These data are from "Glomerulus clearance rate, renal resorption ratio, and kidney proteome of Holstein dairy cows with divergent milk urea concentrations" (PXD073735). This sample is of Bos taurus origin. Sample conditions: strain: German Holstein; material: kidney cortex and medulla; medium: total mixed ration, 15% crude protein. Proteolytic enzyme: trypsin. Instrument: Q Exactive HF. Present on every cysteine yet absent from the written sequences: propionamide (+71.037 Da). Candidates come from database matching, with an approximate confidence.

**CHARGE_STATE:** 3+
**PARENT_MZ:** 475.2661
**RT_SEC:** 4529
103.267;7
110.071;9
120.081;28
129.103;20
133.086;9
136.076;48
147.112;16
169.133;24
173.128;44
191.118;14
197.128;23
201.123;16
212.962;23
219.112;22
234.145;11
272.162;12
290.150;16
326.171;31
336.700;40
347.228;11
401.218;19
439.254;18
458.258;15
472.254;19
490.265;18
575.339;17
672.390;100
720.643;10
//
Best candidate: SLAFAYVPVELSK, 0.99
Modifications: none | Theoretical neutral mass: 1422.7759 Da | Precursor error: +0.4 ppm | Bond coverage: 8 of 12 | Protein match: Dimethylglycine dehydrogenase (DMGDH, F1MDJ6) | Precursor neutral mass: 1422.776 Da
Peak annotations: y6 672.390 | imm. Y 136.076 | a2 173.128 | y6²⁺ 336.700 | int(PVE) 326.171 | imm. F 120.081 | int(VP-CO) 169.133 | int(VP) 197.128 | int(AF) 219.112 | y1-H2O 129.103 | b5-H2O 472.254 | b4-H2O 401.218 | b5 490.265 | int(PVEL) 439.254 | y5 575.339 | int(AFA) 290.150 | y1 147.112 | b2 201.123 | y4-H2O 458.258 | int(AF-CO) 191.118 | b3 272.162 | y3 347.228 | y2 234.145